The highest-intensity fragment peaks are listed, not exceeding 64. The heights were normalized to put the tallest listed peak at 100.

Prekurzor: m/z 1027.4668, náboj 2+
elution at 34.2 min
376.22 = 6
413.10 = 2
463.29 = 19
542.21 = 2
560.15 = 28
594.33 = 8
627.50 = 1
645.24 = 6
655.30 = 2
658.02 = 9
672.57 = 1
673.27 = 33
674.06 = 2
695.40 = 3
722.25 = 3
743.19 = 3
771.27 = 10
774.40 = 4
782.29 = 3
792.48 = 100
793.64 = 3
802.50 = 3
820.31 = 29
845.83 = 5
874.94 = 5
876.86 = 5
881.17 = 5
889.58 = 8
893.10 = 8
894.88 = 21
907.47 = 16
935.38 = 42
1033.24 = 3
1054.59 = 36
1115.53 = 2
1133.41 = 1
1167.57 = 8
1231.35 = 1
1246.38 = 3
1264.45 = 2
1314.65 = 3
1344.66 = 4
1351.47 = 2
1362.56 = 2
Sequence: (ac)-MGDEMDAMIPEREMK(tmt) (90%)
Modifications: acetylation on the N-terminus and a TMT 6/10/11-plex tag on K15 | Monoisotopic mass: 2052.9191 Da | Precursor mass error: -0.0 ppm | Cleavages seen: 3 of 14 | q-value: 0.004 | Stretches of unproven order: M1-P10, R12-M14
Identified fragments:
y4: 792.48
y1: 376.22
y4 13C: 793.64
b10-H2O: 1115.53
b10: 1133.41

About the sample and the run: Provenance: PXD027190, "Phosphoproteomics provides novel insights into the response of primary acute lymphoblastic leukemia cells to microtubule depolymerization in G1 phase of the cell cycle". Species: Homo sapiens. Sample details: strain: ALL-5 primary acute lymphoblastic leukemia cells; material: cells (G1 phase, elutriated); health: acute lymphoblastic leukemia; medium: Iscove's Modified Dulbecco's Medium with supplements; extract: phosphopeptide enriched (TiO2 and Fe-NTA). Cleaved with trypsin. Run on Orbitrap Fusion Lumos. Fragment tolerance: 0.5 m/z.